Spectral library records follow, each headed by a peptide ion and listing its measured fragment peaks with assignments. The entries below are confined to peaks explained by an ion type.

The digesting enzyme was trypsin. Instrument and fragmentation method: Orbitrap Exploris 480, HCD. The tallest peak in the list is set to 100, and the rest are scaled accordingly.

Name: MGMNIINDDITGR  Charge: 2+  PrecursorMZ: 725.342
175.12 26 y(1)
189.07 22 b(2)
232.14 7 y(2)
303.11 11 internal GMN
320.11 8 b(3)
416.19 7 internal GMNI
434.15 17 b(4)
446.27 14 y(4)
561.30 18 y(5)
676.32 13 y(6)
790.36 60 y(7)
903.45 100 y(8)
1016.53 26 y(9)
1130.57 23 y(10)
Confidence: 99%

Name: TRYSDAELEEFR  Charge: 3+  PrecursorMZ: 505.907
120.08 85 imm F
136.07 100 imm Y
158.09 11 y(1)-NH3
175.12 39 y(1)
226.12 7 y(3)++
241.13 7 b(2)-NH3
322.19 29 y(2)
451.23 24 y(3)
562.26 11 y(4)-H2O
580.27 50 y(4)
623.27 48 b(5)
693.35 34 y(5)
694.32 33 b(6)
795.36 19 a(7)
822.39 7 y(6)
823.35 51 b(7)
Confidence: 99%

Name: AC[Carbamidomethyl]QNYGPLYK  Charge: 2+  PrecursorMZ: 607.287
129.10 100 y(1)-H2O
130.09 30 y(1)-NH3
133.04 28 imm C(cam)
136.07 100 imm Y
147.11 65 y(1)
204.08 38 a(2)
232.07 53 b(2)
268.16 13 internal GPL
310.17 49 y(2)
520.31 31 y(4)
563.25 7 y(9)-NH3++
577.33 54 y(5)
740.39 37 y(6)
837.41 12 y(7)-NH3
854.43 44 y(7)
965.47 47 y(8)-NH3
982.49 32 y(8)
Confidence: 99%

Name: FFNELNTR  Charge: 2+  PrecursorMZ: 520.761
120.08 100 imm F
158.09 1 y(1)-NH3
175.12 9 y(1)
200.14 2 internal LN-CO
216.10 2 internal NT
226.08 1 internal NE-H2O
228.13 1 internal LN
244.09 4 internal NE
259.14 1 y(2)-NH3
262.12 2 internal FN
267.15 25 a(2)
276.17 15 y(2)
295.14 4 b(2)
357.17 2 internal NEL
373.18 2 y(3)-NH3
390.21 5 y(3)
409.18 1 b(3)
503.29 9 y(4)
632.33 8 y(5)
729.34 5 y(6)-NH3
746.37 33 y(6)
876.41 3 y(7)-NH3
893.44 9 y(7)
Confidence: 99%

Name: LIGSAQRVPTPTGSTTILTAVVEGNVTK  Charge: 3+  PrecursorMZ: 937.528
129.10 53 y(1)-H2O
130.09 13 y(1)-NH3
147.11 28 y(1)
169.13 11 internal VP-CO
171.11 23 internal IG
187.14 16 internal TI-CO
197.13 16 internal VP
199.11 10 internal PT
199.18 75 a(2)
201.12 15 internal VT
215.14 37 internal TI
216.10 15 internal GSA
227.18 21 b(2)
248.16 24 y(2)
301.11 10 internal EGN
518.29 36 y(5)
647.33 39 y(6)
683.37 12 b(14)++
724.88 14 b(15)-H2O++
726.42 13 b(7)
746.40 45 y(7)
775.42 38 b(16)-H2O++
784.42 23 b(16)++
825.49 54 b(8)
832.45 19 b(17)-NH3++
845.47 57 y(8)
916.51 52 y(9)
1017.55 100 y(10)
1023.59 58 b(10)
1130.63 73 y(11)
1221.68 13 b(12)
1243.70 25 y(12)
1292.68 21 y(26)++
1344.77 17 y(13)
Confidence: 99%

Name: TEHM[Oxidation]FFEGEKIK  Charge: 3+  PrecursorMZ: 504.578
110.07 18 imm H
120.08 72 imm F
129.10 100 y(1)-H2O
130.09 21 y(1)-NH3
147.11 29 y(1)
203.10 6 a(2)
260.20 7 y(2)
343.20 3 y(6)-H2O++
368.15 4 b(3)
388.29 3 y(3)
515.19 5 b(4)
574.36 12 y(5)
685.39 4 y(6)-H2O
703.40 9 y(6)
850.46 3 y(7)
Confidence: 99%